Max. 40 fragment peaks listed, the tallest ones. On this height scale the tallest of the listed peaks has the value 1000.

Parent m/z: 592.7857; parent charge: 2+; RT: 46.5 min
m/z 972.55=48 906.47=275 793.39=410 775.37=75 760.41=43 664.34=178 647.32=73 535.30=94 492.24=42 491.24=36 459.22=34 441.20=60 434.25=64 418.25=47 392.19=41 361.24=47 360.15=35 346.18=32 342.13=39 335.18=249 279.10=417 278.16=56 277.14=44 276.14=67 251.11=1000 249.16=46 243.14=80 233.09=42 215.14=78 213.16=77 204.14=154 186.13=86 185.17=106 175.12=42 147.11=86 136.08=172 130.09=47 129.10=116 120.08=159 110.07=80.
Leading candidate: DYIEETVMGK (confident)
Mods: none; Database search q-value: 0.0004; Precursor neutral mass: 1183.557 Da; Order not fixed by the main ion series: D1-Y2
Ion assignments:
129.10	y1-H2O
130.09	y1-NH3
136.08	imm(Y)
147.11	y1
186.13	y2-H2O
204.14	y2
215.14	internal IE-CO
243.14	internal IE
251.11	a2
279.10	b2
335.18	y3
342.13	internal EET-H2O
360.15	internal EET
392.19	b3
434.25	y4
459.22	internal EETV
535.30	y5
647.32	y6-NH3
664.34	y6
775.37	y7-H2O
793.39	y7
906.47	y8

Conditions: Sample details: material: bacterial cells; medium: meat simulation medium; time: exponential growth phase. Enzyme: trypsin. Peptides were fragmented with HCD and the spectra were recorded on Q Exactive HF-X.